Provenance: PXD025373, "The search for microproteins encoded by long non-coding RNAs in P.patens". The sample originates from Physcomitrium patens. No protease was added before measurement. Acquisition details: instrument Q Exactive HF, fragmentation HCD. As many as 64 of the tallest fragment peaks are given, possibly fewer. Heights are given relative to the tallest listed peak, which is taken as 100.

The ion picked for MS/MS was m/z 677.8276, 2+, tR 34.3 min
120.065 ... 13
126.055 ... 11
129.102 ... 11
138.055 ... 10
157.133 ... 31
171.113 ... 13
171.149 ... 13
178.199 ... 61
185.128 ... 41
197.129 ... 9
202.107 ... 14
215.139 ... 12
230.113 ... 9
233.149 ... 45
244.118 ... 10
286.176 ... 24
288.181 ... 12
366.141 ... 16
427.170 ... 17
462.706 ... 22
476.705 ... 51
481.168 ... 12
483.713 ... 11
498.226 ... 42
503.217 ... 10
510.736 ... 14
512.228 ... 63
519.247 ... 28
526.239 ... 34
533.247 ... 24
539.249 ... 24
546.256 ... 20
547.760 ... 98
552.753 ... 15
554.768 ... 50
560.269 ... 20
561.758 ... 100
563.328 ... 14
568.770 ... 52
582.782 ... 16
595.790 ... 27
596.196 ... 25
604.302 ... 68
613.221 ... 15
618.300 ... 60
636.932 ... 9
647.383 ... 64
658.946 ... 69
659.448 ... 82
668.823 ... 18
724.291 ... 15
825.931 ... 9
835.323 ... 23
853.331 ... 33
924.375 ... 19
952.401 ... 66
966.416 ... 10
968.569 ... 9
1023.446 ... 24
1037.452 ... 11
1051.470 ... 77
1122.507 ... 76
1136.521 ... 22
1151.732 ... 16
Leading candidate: (+42.01)-ADHDDKEVVALT
Estimated confidence: confident
Modifications: acetylation on the N-terminus
Monoisotopic mass: 1353.6412 Da
Precursor mass error: -0.4 ppm
From protein: Water stress and hypersensitive response domain-containing protein (LOC112276805, A9T7E0)
Residues: 2-13
Neutral mass: 1353.641 Da
Ion assignments:
* 561.758 = b10 2+
* 1051.470 = b9
* 1122.507 = b10
* 952.401 = b8
* 618.300 = b11 2+
* 476.705 = b8 2+
* 233.149 = y2
* 526.239 = b9 2+
* 853.331 = b7
* 596.196 = b5
* 286.176 = y3-H2O
* 835.323 = b7-H2O
* 668.823 = parent-H2O 2+
* 427.170 = b7 2+
* 366.141 = b3
* 724.291 = b6
* 552.753 = b10-H2O 2+
* 120.065 = y1
* 481.168 = b4
* 215.139 = y2-H2O